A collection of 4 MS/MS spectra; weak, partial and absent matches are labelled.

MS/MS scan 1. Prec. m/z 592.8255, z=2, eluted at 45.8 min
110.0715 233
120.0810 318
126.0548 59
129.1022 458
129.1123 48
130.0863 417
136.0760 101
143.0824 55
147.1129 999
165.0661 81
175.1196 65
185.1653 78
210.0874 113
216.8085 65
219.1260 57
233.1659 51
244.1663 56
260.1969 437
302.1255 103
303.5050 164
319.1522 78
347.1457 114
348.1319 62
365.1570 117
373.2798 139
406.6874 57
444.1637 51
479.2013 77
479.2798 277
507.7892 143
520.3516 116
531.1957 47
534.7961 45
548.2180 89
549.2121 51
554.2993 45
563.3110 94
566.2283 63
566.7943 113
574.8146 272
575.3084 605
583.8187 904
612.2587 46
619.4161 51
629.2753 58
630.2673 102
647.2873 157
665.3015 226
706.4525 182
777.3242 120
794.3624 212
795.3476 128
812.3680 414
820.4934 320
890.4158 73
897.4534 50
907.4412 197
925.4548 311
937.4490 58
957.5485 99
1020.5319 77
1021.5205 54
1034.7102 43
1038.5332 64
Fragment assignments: [(147.1129, "y1"), (260.1969, "y2"), (373.2798, "y3"), (520.3516, "y4"), (619.4161, "y5"), (706.4525, "y6"), (820.4934, "y7"), (957.5485, "y8"), (479.2798, "y8^2"), (507.7892, "y9^2"), (365.1570, "b3"), (479.2013, "b4"), (566.2283, "b5"), (665.3015, "b6"), (812.3680, "b7"), (406.6874, "b7^2"), (925.4548, "b8"), (1038.5332, "b9"), (129.1022, "y1-18"), (130.0863, "y1-17"), (210.0874, "b2-18"), (347.1457, "b3-18"), (348.1319, "b3-17"), (548.2180, "b5-18"), (549.2121, "b5-17"), (647.2873, "b6-18"), (794.3624, "b7-18"), (795.3476, "b7-17"), (907.4412, "b8-18"), (1020.5319, "b9-18"), (1021.5205, "b9-17"), (143.0824, "a1"), (897.4534, "a8"), (583.8187, "precursor-18^2"), (110.0715, "imm. H"), (120.0810, "imm. F")]
Peptide candidates:
1) [Acetyl]-QGHNSVFLIK, probability 55%

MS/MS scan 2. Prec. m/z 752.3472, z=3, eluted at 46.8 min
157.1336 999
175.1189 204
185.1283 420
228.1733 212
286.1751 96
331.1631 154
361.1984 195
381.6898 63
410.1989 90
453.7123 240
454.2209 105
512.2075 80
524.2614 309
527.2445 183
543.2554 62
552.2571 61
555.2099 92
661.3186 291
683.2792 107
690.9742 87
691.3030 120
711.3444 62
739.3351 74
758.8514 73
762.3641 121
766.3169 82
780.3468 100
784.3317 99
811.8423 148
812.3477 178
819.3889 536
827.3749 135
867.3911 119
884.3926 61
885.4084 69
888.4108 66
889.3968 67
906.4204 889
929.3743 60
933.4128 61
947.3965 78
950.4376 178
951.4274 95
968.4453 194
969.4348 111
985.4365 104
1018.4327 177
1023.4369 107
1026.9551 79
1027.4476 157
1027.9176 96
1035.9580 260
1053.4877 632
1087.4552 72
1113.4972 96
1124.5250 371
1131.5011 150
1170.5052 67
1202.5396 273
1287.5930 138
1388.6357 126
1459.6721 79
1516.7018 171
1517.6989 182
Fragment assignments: [(175.1189, "y1"), (361.1984, "y2"), (524.2614, "y3"), (661.3186, "y4"), (331.1631, "y4^2"), (762.3641, "y5"), (381.6898, "y5^2"), (819.3889, "y6"), (410.1989, "y6^2"), (906.4204, "y7"), (453.7123, "y7^2"), (1053.4877, "y8"), (527.2445, "y8^2"), (1124.5250, "y9"), (1287.5930, "y10"), (1388.6357, "y11"), (1459.6721, "y12"), (1516.7018, "y13"), (758.8514, "y13^2"), (827.3749, "y14^2"), (884.3926, "y15^2"), (985.4365, "y17^2"), (1035.9580, "y18^2"), (690.9742, "y18^3"), (185.1283, "b2"), (286.1751, "b3"), (739.3351, "b7"), (867.3911, "b9"), (968.4453, "b10"), (1131.5011, "b11"), (1202.5396, "b12"), (888.4108, "y7-18"), (889.3968, "y7-17"), (933.4128, "y16-17^2"), (1026.9551, "y18-18^2"), (1027.4476, "y18-17^2"), (950.4376, "b10-18"), (951.4274, "b10-17"), (1113.4972, "b11-18"), (157.1336, "a2"), (711.3444, "a7"), (691.3030, "y18^3 isotope"), (1517.6989, "y13 isotope")]
Peptide candidates:
1) ALTSDNHGATYAFSGTHYWR, probability 99%

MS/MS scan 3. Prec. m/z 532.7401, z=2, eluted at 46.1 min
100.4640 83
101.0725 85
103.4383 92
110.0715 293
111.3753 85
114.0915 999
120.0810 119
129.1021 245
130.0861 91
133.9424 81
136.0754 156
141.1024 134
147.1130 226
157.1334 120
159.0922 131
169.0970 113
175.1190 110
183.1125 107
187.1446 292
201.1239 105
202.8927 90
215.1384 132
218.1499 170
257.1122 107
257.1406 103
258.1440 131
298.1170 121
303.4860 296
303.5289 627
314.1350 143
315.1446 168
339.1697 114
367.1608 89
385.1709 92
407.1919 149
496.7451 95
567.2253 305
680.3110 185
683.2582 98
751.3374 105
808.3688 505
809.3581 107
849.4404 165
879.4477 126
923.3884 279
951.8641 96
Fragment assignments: [(147.1130, "y1"), (407.1919, "y3"), (567.2253, "y4"), (680.3110, "y5"), (751.3374, "y6"), (808.3688, "y7"), (923.3884, "y8"), (257.1122, "b2"), (314.1350, "b3"), (385.1709, "b4"), (129.1021, "y1-18"), (130.0861, "y1-17"), (258.1440, "y2-18"), (367.1608, "b4-18"), (114.0915, "a1")]
Peptide candidates:
1) [Acetyl]-VDGALC[Carbamidomethyl]MEK, probability 85%

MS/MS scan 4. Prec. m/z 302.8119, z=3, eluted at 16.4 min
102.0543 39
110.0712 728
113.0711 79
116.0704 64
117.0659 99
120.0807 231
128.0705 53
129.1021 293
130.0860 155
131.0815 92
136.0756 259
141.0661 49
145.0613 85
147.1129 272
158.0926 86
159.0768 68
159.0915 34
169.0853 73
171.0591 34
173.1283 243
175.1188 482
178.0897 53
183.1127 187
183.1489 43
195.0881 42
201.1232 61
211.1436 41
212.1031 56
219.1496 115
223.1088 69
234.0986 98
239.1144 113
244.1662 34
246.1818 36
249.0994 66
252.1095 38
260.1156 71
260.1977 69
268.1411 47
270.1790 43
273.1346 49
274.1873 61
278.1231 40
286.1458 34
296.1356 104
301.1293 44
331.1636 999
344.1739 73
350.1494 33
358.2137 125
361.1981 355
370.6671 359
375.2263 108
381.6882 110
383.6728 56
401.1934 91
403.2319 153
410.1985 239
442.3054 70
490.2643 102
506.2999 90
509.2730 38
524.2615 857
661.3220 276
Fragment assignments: [(175.1188, "y1"), (361.1981, "y2"), (524.2615, "y3"), (661.3220, "y4"), (331.1636, "y4^2"), (381.6882, "y5^2"), (410.1985, "y6^2"), (145.0613, "b2"), (158.0926, "y1-17"), (344.1739, "y2-17"), (401.1934, "y6-18^2"), (117.0659, "a2"), (131.0815, "internal-GT-28"), (141.0661, "internal-GT-18"), (159.0768, "internal-GT"), (239.1144, "internal-TH"), (273.1346, "internal-HY-28"), (278.1231, "internal-GTH-18"), (296.1356, "internal-GTH"), (301.1293, "internal-HY"), (350.1494, "internal-YW"), (110.0712, "imm. H"), (136.0756, "imm. Y"), (159.0915, "imm. W")]
Peptide candidates:
1) SGTHYWR, probability 99%

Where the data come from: Sample from Homo sapiens. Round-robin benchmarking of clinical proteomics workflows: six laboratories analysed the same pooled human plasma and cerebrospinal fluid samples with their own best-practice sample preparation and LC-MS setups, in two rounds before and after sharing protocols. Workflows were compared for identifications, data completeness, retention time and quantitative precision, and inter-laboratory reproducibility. The protease used was trypsin. Fragmentation was done with HCD.